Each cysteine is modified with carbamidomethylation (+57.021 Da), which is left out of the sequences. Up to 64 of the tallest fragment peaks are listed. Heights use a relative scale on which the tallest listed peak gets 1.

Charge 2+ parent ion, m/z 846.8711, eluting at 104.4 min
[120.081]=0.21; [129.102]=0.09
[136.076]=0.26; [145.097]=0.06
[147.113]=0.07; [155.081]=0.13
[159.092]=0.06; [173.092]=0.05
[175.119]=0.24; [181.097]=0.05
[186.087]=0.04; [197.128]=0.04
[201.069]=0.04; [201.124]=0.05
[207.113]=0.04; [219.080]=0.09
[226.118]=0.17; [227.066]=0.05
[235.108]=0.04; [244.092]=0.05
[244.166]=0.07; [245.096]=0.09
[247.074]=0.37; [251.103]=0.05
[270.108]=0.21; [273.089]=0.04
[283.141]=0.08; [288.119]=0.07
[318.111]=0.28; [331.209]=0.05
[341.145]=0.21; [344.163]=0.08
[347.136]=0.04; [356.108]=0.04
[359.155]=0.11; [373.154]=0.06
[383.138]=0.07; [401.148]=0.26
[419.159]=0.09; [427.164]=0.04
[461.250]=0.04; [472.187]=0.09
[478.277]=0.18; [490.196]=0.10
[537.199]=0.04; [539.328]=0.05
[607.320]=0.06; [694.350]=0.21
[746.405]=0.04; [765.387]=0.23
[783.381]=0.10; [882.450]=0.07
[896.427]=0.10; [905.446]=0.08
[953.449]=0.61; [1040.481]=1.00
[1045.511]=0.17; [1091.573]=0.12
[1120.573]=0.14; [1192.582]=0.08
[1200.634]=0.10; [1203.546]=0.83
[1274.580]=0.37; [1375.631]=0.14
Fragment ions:
m/z 120.081: F immonium
m/z 136.076: Y immonium
m/z 145.097: int AT-CO
m/z 155.081: int AT-H2O
m/z 173.092: int AT
m/z 175.119: y1
m/z 207.113: int AY-CO
m/z 219.080: a2
m/z 235.108: int AY
m/z 247.074: b2
m/z 251.103: int YS
m/z 270.108: int DAT-H2O
m/z 288.119: int DAT
m/z 318.111: b3
m/z 331.209: y3
m/z 347.136: int SGMA
m/z 359.155: int DATA
m/z 401.148: b4-H2O
m/z 419.159: b4
m/z 461.250: y4-NH3
m/z 472.187: b5-H2O
m/z 478.277: y4
m/z 490.196: b5
m/z 607.320: y5
m/z 694.350: y6
m/z 765.387: y7
m/z 896.427: y8
m/z 953.449: y9
m/z 1040.481: y10
m/z 1203.546: y11
m/z 1274.580: y12
m/z 1375.631: y13
Candidates:
1) MDATAYSGMASEFGVR, 0.99
Modifications: none | Formula: C71H109N19O25S2 | Theoretical neutral mass: 1691.7283 Da | Precursor error: -0.4 ppm | Bond coverage: 13 of 15 | Measured neutral mass: 1691.728 Da | Residues the ladder does not order: M1-D2, G14-V15
Probable co-eluting peptide: QDEEFYVCIYATR (2+), giving b2 244.092, y6 783.381, y7 882.450, y8 1045.511, y9 1192.582

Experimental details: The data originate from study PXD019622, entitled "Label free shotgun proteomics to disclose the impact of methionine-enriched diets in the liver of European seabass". The sample was sourced from Dicentrarchus labrax. The sample: material: liver; time: 85 days of feeding. Digestion enzyme: trypsin. Acquired on Q Exactive.